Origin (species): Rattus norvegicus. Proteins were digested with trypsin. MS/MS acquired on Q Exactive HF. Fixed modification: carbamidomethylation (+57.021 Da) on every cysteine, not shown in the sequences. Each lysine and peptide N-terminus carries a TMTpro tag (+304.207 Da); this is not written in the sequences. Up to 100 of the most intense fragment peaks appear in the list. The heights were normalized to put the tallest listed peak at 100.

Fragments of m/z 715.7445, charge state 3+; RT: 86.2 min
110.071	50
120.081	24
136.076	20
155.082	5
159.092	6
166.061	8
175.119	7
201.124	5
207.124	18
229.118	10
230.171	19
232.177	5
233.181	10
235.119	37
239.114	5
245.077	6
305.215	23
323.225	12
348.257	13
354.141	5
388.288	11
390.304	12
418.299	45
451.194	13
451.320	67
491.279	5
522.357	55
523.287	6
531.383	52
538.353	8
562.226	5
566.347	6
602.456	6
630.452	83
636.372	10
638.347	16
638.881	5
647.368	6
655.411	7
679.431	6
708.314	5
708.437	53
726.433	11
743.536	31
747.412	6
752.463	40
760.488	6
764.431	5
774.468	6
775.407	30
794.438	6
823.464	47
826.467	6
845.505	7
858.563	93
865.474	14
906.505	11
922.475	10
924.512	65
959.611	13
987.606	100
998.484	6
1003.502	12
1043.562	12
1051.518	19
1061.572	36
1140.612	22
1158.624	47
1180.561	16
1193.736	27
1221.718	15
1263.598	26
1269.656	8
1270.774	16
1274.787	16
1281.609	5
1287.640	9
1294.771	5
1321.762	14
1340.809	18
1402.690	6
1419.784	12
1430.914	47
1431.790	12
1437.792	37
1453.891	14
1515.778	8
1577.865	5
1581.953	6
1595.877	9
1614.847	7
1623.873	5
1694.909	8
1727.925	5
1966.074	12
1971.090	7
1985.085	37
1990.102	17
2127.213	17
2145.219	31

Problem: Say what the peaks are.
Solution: {"y1 +K": 451.320, "y2 +A": 522.357, "y3 +W": 708.437, "y4 +D": 823.464, "y5 +T": 924.512, "y6 +H": 1061.572, "y7 +P": 1158.624, "y9 +DE": 1402.690, "y10 +I": 1515.778, "y11 +V": 1614.847, "y12 +L": 1727.925, "b1 +L": 418.299, "b2 +L": 531.383, "b3 +V": 630.452, "b4 +I": 743.536, "b5 +D": 858.563, "b6 +E": 987.606, "b8 +PH": 1221.718, "b10 +TD": 1437.792, "b11 +W": 1623.873, "b12 +A": 1694.909, "y5-H2O": 906.505, "y6-H2O": 1043.562, "y7-H2O": 1140.612, "y8-H2O": 1269.656, "b10-H2O": 1419.784, "a1": 390.304, "a3": 602.456, "a6": 959.611, "a11": 1595.877, "precursor": 2145.219, "internal ID-CO": 201.124, "internal PH-CO": 207.124, "internal ID": 229.118, "internal PH": 235.119, "internal HT": 239.114, "internal DE": 245.077, "internal HTD": 354.141, "internal PHTD": 451.194, "internal PHTDWA": 708.314, "imm(H)": 110.071, "imm(W)": 159.092, "whole tag": 305.215}

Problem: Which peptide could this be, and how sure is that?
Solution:
1. LLVIDEPHTDWAK	99%

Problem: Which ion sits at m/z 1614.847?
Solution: m/z 1614.847: y11, the last 11 residues (VIDEPHTDWAK), charge 1+.

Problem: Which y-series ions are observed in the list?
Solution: y1, y2, y3, y4, y5, y6, y7, y9, y10, y11 and y12.

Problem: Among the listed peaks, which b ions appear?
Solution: b1, b2, b3, b4, b5, b6, b8, b10, b11 and b12.